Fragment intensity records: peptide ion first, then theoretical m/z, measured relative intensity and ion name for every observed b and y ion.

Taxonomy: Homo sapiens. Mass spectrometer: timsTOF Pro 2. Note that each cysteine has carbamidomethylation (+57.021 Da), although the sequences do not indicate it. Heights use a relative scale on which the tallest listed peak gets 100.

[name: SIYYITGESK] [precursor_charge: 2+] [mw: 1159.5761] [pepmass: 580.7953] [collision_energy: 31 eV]
234.14: 4% = y2
363.19: 3% = y3
364.19: 17% = b3
420.21: 15% = y4
521.26: 41% = y5
527.25: 6% = b4
634.34: 61% = y6
640.33: 3% = b5
741.38: 3% = b6
797.40: 81% = y7
798.40: 30% = b7
960.47: 100% = y8
1014.48: 2% = b9
1073.55: 3% = y9
//

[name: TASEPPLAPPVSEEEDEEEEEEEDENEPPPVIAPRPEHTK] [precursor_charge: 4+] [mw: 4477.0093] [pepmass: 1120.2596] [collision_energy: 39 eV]
389.17: 39% = b4
468.26: 71% = y8^2
611.31: 63% = y5
696.36: 100% = b7
719.91: 87% = y13^2
767.39: 67% = b8
767.42: 78% = y6
841.45: 28% = y15^2
905.98: 62% = y16^2
//

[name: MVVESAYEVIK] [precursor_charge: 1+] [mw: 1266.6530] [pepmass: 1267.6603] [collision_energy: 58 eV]
231.12: 75% = b2
330.18: 22% = b3
359.27: 43% = y3
459.23: 22% = b4
488.31: 71% = y4
546.26: 43% = b5
617.30: 66% = b6
651.37: 80% = y5
722.41: 35% = y6
780.36: 98% = b7
809.44: 46% = y7
909.40: 100% = b8
938.48: 20% = y8
1008.47: 61% = b9
1037.55: 30% = y9
1121.55: 50% = b10
1136.62: 26% = y10
//

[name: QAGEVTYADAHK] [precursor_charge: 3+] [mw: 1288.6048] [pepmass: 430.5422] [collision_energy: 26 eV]
284.17: 37% = y2
352.67: 33% = y6^2
355.21: 22% = y3
386.17: 32% = b4
452.73: 48% = y8^2
470.24: 52% = y4
485.24: 26% = b5
541.27: 76% = y5
581.28: 58% = y11^2
586.28: 41% = b6
704.34: 100% = y6
805.38: 26% = y7
904.45: 27% = y8
//

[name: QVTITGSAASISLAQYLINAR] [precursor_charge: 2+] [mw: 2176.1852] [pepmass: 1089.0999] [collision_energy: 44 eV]
360.20: 96% = y3
442.27: 78% = b4
473.28: 61% = y4
543.31: 67% = b5
586.37: 94% = y5
600.34: 58% = b6
687.37: 46% = b7
749.43: 61% = y6
758.40: 67% = b8
829.44: 29% = b9
877.49: 100% = y7
916.47: 52% = b10
948.53: 87% = y8
1029.56: 12% = b11
1061.61: 58% = y9
1116.59: 28% = b12
1148.64: 64% = y10
1261.73: 64% = y11
1300.71: 30% = b14
1348.76: 61% = y12
1419.80: 90% = y13
1428.77: 57% = b15
1490.83: 25% = y14
1577.86: 53% = y15
//

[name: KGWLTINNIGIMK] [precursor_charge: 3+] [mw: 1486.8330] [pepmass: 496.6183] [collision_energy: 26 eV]
278.15: 59% = y2
391.24: 25% = y3
395.22: 100% = y7^2
448.26: 48% = y4
464.26: 89% = b8^2
485.29: 67% = b4
561.34: 58% = y5
586.33: 51% = b5
675.39: 77% = y6
789.43: 93% = y7
813.46: 44% = b7
927.50: 29% = b8
//

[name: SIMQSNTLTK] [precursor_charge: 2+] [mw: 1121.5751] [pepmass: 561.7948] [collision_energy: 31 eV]
248.16: 13% = y2
361.24: 11% = y3
462.29: 23% = y4
576.34: 24% = y5
663.37: 100% = y6
791.43: 30% = y7
875.43: 7% = b8
922.47: 99% = y8
976.48: 6% = b9
//

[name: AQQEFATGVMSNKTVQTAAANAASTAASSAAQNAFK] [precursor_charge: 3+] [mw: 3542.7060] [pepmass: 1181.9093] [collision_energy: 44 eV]
479.26: 100% = y4
678.36: 52% = y6
836.43: 53% = y8
912.45: 96% = y20^2
923.46: 57% = y9
994.50: 64% = y10
1065.53: 30% = y11
1253.61: 52% = y13
//

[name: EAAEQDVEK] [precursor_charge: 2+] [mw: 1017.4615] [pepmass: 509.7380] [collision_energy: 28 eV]
375.22: 55% = y3
490.25: 32% = y4
618.31: 100% = y5
743.32: 40% = b7
747.35: 44% = y6
818.39: 35% = y7
889.43: 64% = y8
//

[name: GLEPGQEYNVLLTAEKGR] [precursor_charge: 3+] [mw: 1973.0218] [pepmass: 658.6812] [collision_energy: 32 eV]
300.16: 18% = b3
331.19: 15% = y6^2
387.73: 14% = y7^2
454.23: 9% = b5
489.28: 14% = y4
550.82: 12% = y10^2
560.32: 44% = y5
582.29: 5% = b6
632.36: 17% = y11^2
661.36: 60% = y6
696.88: 18% = y12^2
711.33: 16% = b7
760.91: 23% = y13^2
774.45: 72% = y7
789.42: 36% = y14^2
837.94: 100% = y15^2
874.39: 7% = b8
887.53: 44% = y8
900.46: 15% = b17^2
902.47: 35% = y16^2
986.60: 8% = y9
988.44: 6% = b9
1087.51: 2% = b10
1100.64: 5% = y10
1263.71: 7% = y11
1392.75: 5% = y12
//

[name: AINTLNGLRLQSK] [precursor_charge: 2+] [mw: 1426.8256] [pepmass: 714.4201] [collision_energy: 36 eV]
234.14: 64% = y2
299.17: 63% = b3
362.20: 49% = y3
400.22: 56% = b4
475.29: 36% = y4
513.30: 42% = b5
627.35: 60% = b6
631.39: 50% = y5
684.37: 49% = b7
744.47: 52% = y6
797.45: 38% = b8
801.49: 91% = y7
915.54: 100% = y8
953.55: 40% = b9
1028.62: 51% = y9
1066.64: 36% = b10
1129.67: 86% = y10
1194.70: 61% = b11
1243.71: 8% = y11
1356.80: 19% = y12
//